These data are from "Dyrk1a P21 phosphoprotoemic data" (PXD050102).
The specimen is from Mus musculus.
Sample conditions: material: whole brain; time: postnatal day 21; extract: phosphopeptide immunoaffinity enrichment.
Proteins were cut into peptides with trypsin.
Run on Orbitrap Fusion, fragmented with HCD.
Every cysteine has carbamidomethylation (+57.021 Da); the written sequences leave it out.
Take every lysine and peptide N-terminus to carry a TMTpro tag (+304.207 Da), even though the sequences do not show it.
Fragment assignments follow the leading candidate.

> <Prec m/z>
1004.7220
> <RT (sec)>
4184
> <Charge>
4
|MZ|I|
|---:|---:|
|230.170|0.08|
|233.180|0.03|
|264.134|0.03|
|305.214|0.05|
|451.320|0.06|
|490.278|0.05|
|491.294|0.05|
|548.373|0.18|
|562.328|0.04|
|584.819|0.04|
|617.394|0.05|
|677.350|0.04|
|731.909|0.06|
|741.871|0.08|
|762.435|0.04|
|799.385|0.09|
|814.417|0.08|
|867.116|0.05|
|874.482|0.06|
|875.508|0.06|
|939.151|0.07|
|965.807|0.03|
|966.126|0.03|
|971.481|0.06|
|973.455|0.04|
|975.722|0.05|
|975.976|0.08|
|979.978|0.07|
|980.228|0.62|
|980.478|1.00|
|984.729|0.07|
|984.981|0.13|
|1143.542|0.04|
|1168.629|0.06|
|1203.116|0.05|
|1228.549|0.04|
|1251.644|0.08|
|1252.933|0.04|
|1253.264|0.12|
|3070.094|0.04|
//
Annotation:
tag ion 305.214
y1 451.320
y5²⁺ 490.278
b1 491.294
b2 562.328
y9²⁺ 677.350
b7-H3PO4²⁺ 731.909
y10²⁺ 741.871
y11²⁺ 799.385
b4 814.417
precursor-H3PO4⁴⁺ 980.228
precursor-H3PO4⁴⁺ M+1 980.478
b14-H2O²⁺ 1143.542
y19²⁺ 1228.549
Ranked matches:
* WAHDKFS(ph)GEEGEIEDDESGTENREEK - 0.90
Modifications: phosphorylation on S7; Molecular formula: C149[13C]21H259N38[15N]6O65P; Backbone bonds with an ion: 9 of 25; Neutral mass: 4014.859 Da; Order not fixed by the main ion series: H3-D4, K5-S7, G8-D15, S18-E21, N22-E25